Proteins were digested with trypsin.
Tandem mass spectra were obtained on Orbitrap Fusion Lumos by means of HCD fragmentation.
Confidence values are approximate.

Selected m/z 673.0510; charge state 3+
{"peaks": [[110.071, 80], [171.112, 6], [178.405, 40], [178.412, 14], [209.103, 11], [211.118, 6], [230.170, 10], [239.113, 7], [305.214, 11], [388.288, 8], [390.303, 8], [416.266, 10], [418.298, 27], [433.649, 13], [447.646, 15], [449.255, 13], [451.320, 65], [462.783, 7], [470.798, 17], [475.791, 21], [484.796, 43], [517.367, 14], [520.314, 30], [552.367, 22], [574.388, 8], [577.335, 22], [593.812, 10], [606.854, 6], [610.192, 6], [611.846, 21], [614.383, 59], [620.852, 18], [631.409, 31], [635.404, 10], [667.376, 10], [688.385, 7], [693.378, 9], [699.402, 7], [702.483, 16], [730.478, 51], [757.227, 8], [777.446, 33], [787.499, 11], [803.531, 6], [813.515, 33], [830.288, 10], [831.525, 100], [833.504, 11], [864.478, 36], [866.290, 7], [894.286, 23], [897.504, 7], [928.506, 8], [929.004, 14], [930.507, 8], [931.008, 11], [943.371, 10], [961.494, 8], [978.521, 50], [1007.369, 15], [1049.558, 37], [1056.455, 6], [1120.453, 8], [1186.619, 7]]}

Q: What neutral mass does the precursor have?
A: 2016.131 Da, obtained as 3 × (m/z − 1.00728).

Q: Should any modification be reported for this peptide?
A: Yes. To be listed: a TMTpro tag on the N-terminus and a TMTpro tag on K13.

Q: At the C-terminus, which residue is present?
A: That is lysine (K).

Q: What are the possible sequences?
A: [TMTpro]-IVGGVTHANSYYK[TMTpro] (confidence 0.99)

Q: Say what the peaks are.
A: 110.07: imm(H), 209.10: internal-HA, 211.12: internal-TH-CO, 239.11: internal-TH, 305.21: cleaved tag, 390.30: a1+, 418.30: b1+, 451.32: y1+, 475.79: b7-H2O++, 484.80: b7++, 517.37: b2+, 520.31: b8++, 574.39: b3+, 577.34: b9++, 593.81: y7++, 611.85: b10-H2O++, 614.38: y2+, 620.85: b10++, 631.41: b4+, 667.38: prec-NH3+++, 693.38: b11-H2O++, 702.48: a5+, 730.48: b5+, 777.45: y3+, 803.53: a6+, 813.52: b6-H2O+, 831.53: b6+, 864.48: y4+, 961.49: y5-NH3+, 978.52: y5+, 1049.56: y6+, 1186.62: y7+

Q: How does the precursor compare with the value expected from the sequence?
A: The mass error is +1.1 ppm, as the calculated m/z is 673.0503.

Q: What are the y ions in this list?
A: y1, y2, y3, y4, y5, y6 and y7.

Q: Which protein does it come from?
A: Trimeric intracellular cation channel type B (TMEM38B, Q9NVV0), residues 126 to 138.